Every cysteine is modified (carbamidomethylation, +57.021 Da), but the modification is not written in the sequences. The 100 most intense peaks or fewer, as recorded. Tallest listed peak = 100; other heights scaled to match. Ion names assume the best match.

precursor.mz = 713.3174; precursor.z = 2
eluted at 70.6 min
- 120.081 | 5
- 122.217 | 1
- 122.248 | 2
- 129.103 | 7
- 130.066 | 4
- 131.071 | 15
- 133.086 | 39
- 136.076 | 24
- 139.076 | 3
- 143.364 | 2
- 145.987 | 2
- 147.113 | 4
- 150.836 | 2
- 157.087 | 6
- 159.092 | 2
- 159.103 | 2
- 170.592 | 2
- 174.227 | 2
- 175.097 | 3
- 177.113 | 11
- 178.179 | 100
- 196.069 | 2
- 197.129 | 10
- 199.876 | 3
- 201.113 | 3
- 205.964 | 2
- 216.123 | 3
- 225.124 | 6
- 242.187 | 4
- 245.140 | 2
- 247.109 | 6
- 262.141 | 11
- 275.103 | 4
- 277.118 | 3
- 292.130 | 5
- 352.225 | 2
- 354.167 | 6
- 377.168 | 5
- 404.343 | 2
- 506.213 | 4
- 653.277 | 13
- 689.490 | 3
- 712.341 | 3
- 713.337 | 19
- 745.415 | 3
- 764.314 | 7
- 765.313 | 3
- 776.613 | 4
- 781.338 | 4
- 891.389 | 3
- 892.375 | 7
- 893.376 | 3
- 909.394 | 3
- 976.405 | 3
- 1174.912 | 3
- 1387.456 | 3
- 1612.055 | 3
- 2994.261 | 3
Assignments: 147.11 is y1 +K, 262.14 is y2 +D, 377.17 is y3 +D, 506.21 is y4 +E, 653.28 is y5 +F, 781.34 is y6 +Q, 909.39 is y7 +Q, 225.12 is b2 +[Gln->pyro-Glu]-QL, 354.17 is b3 +E, 129.10 is y1-H2O, 764.31 is y6-NH3, 891.39 is y7-H2O, 892.38 is y7-NH3, 197.13 is a2, 120.08 is immonium F, 136.08 is immonium Y, 765.31 is y6-NH3+i, 893.38 is y7-NH3+i
Proposed peptide: [Gln->pyro-Glu]-QLEYQQFEDDK
P(correct): 99%
PTMs: cyclisation to pyroglutamate on the N-terminus
Chemical formula: C63H88N14O24
Monoisotopic mass: 1424.6096 Da
Intensity explained: 31%
Backbone bonds with an ion: 9 of 10
Residues whose order the peaks leave open: Q1-L2

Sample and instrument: Recorded for this sample: organism: Mus musculus; material: brain; treatment: fucosidase. The proteins had been digested by trypsin. Fragmentation by HCD; spectra measured on Orbitrap Fusion Lumos.